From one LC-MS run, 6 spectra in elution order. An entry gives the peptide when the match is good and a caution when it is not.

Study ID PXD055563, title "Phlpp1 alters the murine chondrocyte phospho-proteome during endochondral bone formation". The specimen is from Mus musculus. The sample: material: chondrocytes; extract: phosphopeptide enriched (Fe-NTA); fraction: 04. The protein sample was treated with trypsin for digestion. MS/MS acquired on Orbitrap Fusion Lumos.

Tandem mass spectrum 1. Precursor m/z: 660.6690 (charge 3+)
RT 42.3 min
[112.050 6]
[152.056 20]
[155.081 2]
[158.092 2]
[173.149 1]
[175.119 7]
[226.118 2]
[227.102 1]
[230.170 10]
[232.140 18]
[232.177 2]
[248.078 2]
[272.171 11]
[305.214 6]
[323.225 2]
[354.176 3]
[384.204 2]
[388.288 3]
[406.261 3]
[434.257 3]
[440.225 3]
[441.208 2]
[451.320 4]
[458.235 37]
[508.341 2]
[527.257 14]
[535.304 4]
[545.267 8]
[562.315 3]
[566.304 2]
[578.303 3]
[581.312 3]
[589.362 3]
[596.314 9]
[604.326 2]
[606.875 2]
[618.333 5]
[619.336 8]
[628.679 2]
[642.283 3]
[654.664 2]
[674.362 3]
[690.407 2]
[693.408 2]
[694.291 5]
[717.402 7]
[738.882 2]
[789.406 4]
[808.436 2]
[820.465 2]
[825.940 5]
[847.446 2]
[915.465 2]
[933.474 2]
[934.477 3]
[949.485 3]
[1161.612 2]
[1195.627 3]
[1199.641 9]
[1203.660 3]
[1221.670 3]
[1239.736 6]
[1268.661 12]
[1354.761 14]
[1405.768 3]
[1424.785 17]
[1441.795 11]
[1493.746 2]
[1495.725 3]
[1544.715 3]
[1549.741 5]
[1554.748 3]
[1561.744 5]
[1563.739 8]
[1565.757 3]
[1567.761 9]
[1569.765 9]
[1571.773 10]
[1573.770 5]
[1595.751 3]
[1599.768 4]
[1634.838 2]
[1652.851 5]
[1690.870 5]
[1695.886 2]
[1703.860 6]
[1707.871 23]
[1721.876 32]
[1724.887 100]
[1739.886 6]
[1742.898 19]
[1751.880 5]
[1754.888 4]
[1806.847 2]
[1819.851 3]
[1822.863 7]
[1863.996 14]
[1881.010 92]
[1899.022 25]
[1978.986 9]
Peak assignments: 175.119 = y1 +R; 232.140 = y2 +G; 458.235 = y4 +PE; 406.261 = b1 +[TMTpro]-T; 535.304 = b2 +E; 808.436 = b5 +SVS; 158.092 = y1-NH3; 440.225 = y4-H2O; 441.208 = y4-NH3; 527.257 = y5-H3PO4; 642.283 = y6-H3PO4; 1161.612 = y8-H3PO4; 581.312 = y8-H3PO4++; 674.362 = y10-H3PO4++; 738.882 = y11-H3PO4++; 604.326 = b3-H2O; 1424.785 = b8-H3PO4; 825.940 = b10-H3PO4++; 654.664 = prec-H2O+++; 305.214 = cleaved tag
Peptide: [TMTpro]-TESVSK[TMTpro]DS[Phospho]PEGR (firm, 98%)

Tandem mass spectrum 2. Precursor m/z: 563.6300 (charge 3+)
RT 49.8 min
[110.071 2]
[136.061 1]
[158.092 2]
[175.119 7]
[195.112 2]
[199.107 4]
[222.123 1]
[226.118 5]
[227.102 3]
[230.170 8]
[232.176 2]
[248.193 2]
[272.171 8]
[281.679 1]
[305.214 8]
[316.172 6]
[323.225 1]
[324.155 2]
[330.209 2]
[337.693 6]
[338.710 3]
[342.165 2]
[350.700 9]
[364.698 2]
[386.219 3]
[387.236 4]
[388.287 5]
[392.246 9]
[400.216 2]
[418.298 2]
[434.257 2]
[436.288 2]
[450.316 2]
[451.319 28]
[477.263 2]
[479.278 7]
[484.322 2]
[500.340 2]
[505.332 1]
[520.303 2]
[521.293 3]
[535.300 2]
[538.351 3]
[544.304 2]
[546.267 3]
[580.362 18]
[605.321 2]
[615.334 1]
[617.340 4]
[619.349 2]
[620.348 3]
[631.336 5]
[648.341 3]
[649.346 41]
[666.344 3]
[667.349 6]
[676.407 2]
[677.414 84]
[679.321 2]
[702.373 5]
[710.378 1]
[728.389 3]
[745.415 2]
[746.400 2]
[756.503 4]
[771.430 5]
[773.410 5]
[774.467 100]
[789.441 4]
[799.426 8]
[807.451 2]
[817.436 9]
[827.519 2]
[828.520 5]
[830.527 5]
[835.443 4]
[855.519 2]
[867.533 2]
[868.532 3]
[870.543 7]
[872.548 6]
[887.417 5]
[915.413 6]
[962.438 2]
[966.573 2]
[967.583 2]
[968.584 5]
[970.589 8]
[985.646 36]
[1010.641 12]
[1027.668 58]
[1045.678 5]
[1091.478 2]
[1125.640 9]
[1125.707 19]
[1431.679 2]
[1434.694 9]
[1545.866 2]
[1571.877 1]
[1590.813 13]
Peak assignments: 451.319 = y1 +K[TMTpro]; 580.362 = y2 +E; 677.414 = y3 +P; 774.467 = y4 +P; 392.246 = b1 +[TMTpro]-S; 479.278 = b2 +S; 915.413 = b6; 281.679 = y2-H2O++; 330.209 = y3-H2O++; 649.346 = b4-H3PO4; 746.400 = b5-H3PO4; 817.436 = b6-H3PO4; 887.417 = a6; 195.112 = internal PP; 199.107 = internal PE-CO; 227.102 = internal PE; 324.155 = internal PPE; 305.214 = cleaved tag
Peptide: [TMTpro]-SSTS[Phospho]PAPPEK[TMTpro] (good, 85%); [TMTpro]-SST[Phospho]SPAPPEK[TMTpro] (speculative, 15%)

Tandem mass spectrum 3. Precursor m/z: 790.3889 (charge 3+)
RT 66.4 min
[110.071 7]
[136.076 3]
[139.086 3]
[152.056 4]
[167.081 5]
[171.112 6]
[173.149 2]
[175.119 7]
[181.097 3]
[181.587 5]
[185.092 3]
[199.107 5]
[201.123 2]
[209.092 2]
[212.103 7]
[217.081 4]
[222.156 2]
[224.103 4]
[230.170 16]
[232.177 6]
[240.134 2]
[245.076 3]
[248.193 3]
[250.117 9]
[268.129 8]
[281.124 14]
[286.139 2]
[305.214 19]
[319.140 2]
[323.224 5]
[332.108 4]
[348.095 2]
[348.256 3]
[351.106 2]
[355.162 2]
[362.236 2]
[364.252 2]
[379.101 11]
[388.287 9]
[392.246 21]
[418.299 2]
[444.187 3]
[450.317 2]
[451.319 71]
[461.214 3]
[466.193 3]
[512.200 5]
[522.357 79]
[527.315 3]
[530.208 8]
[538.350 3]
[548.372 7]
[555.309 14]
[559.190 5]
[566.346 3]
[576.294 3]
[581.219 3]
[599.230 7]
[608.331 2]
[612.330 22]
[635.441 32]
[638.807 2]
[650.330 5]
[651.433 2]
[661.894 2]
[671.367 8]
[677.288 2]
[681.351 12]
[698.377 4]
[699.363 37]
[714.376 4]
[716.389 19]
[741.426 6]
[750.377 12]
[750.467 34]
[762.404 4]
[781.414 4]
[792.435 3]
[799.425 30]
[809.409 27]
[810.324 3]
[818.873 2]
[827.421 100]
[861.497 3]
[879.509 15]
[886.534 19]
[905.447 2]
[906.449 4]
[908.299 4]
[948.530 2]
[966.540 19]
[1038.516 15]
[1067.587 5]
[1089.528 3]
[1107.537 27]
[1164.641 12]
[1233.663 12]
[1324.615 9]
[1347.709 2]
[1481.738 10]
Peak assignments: 451.319 = y1 +K[TMTpro]; 522.357 = y2 +A; 635.441 = y3 +L; 750.467 = y4 +D; 879.509 = y5 +E; 966.540 = y6 +S; 1067.587 = y7 +T; 1164.641 = y8 +P; 392.246 = b1 +[TMTpro]-S; 555.309 = b2 +Y; 612.330 = b3 +G; 699.363 = b4 +S; 827.421 = b5 +Q; 1038.516 = b7 +PN; 861.497 = y5-H2O; 948.530 = y6-H2O; 1233.663 = y9-H3PO4; 1347.709 = y10-H3PO4; 681.351 = b4-H2O; 809.409 = b5-H2O; 1107.537 = b8-H3PO4; 364.252 = a1; 527.315 = a2; 671.367 = a4; 799.425 = a5; 171.112 = internal PT-CO; 181.097 = internal PT-H2O; 199.107 = internal PT; 212.103 = internal PN; 217.081 = internal SE; 245.076 = internal ED; 268.129 = internal PTS-H2O; 286.139 = internal PTS; 332.108 = internal SED; 379.101 = internal PNS[Phospho]; 530.208 = internal PTSED; 136.076 = imm Y; 305.214 = cleaved tag
Peptide: [TMTpro]-SYGSQPNS[Phospho]PTSEDLAK[TMTpro] (firm, 99%)

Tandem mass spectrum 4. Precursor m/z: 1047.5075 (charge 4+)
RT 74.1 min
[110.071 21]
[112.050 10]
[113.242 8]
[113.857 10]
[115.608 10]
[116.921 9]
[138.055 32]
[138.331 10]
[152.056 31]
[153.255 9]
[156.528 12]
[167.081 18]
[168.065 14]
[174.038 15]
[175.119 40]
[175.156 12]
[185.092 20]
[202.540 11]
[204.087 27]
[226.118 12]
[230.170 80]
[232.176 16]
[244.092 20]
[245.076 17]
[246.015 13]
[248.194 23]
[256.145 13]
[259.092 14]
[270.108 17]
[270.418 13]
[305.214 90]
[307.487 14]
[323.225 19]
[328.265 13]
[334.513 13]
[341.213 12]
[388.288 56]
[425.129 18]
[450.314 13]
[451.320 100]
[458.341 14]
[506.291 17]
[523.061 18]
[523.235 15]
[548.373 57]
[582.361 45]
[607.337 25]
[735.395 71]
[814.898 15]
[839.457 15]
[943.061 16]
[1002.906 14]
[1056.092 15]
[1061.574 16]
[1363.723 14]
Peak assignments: 451.320 = y1 +K[TMTpro]; 582.361 = y2 +M; 839.457 = y4 +EQ; 506.291 = b2 +[TMTpro]-SN; 607.337 = b3 +T; 735.395 = b4 +Q; 226.118 = internal GPA; 244.092 = internal DGA; 270.108 = internal PDG; 305.214 = cleaved tag
Peptide: [TMTpro]-SNTQPS[Phospho]SC[Carbamidomethyl]SSEVSK[TMTpro]PDGAGEGPAQSLTEQMK[TMTpro] (speculative, 20%); [TMTpro]-SNTQPSS[Phospho]C[Carbamidomethyl]SSEVSK[TMTpro]PDGAGEGPAQSLTEQMK[TMTpro] (speculative, 15%); [TMTpro]-SNTQPSSC[Carbamidomethyl]SSEVSK[TMTpro]PDGAGEGPAQS[Phospho]LTEQMK[TMTpro] (speculative, 5%); [TMTpro]-SNTQPSSC[Carbamidomethyl]SSEVSK[TMTpro]PDGAGEGPAQSLT[Phospho]EQMK[TMTpro] (speculative, 5%)

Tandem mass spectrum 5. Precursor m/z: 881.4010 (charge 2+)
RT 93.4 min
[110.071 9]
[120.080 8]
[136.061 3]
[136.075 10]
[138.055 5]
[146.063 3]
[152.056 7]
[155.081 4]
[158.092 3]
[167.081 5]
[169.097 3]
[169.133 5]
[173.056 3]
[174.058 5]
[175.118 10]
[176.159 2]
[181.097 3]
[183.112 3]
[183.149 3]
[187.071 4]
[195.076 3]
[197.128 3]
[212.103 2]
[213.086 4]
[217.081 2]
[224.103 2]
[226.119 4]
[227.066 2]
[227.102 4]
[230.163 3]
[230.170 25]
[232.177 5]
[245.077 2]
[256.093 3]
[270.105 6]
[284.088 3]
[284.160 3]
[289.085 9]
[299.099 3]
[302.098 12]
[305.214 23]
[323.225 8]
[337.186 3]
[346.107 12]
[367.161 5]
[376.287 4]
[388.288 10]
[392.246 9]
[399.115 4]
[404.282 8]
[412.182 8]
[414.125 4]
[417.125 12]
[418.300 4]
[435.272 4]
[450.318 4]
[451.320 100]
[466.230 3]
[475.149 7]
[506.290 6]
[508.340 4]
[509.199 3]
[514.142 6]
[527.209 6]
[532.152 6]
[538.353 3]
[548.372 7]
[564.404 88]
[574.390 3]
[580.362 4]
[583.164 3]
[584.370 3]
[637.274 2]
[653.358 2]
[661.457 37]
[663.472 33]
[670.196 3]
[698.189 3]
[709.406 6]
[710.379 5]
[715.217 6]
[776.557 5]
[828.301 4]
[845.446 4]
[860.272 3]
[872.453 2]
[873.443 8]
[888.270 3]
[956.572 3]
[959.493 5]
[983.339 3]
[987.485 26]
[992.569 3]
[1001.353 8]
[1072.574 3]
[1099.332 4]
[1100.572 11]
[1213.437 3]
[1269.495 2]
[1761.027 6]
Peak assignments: 451.320 = y1 +K[TMTpro]; 564.404 = y2 +I; 663.472 = y3 +V; 776.557 = y4 +L; 174.058 = b1 +[Acetyl]-M; 289.085 = b2 +D; 346.107 = b3 +G; 475.149 = b4 +E; 1099.332 = b9; 888.270 = b8-H3PO4; 1001.353 = b9-H3PO4; 146.063 = a1; 284.088 = internal DGE-H2O; 302.098 = internal DGE; 417.125 = internal DGED; 305.214 = cleaved tag
Peptide: [Acetyl]-MDGEDDS[Phospho]NLVIK[TMTpro] (firm, 99%)

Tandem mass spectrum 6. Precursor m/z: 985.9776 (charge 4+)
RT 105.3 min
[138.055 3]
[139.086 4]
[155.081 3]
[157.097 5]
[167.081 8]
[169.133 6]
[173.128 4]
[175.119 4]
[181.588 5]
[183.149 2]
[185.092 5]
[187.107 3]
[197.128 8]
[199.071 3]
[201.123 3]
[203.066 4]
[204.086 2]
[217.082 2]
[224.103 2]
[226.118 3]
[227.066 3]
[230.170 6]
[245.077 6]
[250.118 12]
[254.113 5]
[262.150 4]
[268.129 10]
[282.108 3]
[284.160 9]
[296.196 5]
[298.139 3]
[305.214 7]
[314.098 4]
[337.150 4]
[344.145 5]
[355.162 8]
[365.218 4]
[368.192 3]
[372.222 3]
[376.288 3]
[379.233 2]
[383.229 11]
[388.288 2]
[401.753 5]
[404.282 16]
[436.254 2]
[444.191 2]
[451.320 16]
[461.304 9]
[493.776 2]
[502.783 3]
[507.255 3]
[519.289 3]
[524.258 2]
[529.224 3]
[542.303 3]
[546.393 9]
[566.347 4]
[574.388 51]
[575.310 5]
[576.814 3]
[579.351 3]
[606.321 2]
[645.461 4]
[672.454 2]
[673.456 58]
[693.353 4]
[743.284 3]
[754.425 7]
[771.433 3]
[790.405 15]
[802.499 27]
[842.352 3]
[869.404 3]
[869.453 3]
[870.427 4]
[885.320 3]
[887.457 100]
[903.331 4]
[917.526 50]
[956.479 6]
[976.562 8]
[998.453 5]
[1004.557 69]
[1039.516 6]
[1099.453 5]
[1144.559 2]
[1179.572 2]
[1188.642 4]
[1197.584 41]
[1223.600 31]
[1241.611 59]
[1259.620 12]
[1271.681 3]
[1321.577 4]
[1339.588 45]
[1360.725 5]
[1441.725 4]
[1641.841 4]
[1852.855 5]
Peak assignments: 175.119 = y1 +R; 262.150 = y2 +S; 519.289 = y5 +SGL; 606.321 = y6 +S; 693.353 = y7 +S; 790.405 = y8 +P; 887.457 = y9 +P; 1339.588 = y13; 404.282 = b1 +[TMTpro]-V; 461.304 = b2 +G; 574.388 = b3 +L; 673.456 = b4 +V; 802.499 = b5 +E; 917.526 = b6 +D; 1004.557 = b7 +S; 1188.642 = b9 +PS; 1360.725 = b11 +TA; 869.453 = y9-H2O; 956.479 = y10-H3PO4; 1144.559 = y12-H3PO4; 1241.611 = y13-H3PO4; 1321.577 = y13-H2O; 1441.725 = y15-H3PO4; 1641.841 = y17-H3PO4; 1271.681 = b10-H2O; 376.288 = a1; 546.393 = a3; 645.461 = a4; 976.562 = a7; 157.097 = internal SP-CO; 167.081 = internal SP-H2O; 169.133 = internal PV-CO; 173.128 = internal SL-CO; 185.092 = internal SP; 187.107 = internal VS; 197.128 = internal PV; 201.123 = internal SL; 203.066 = internal DS; 217.082 = internal ED-CO; 227.066 = internal ED-H2O; 245.077 = internal ED; 284.160 = internal SPV; 296.196 = internal PVV; 344.145 = internal VED; 383.229 = internal SPVV; 529.224 = internal PSTAGD; 305.214 = cleaved tag
Peptide: [TMTpro]-VGLVEDSPSTAGDGDDSPVVSLTVPSTS[Phospho]PPSSSGLSR (good, 95%)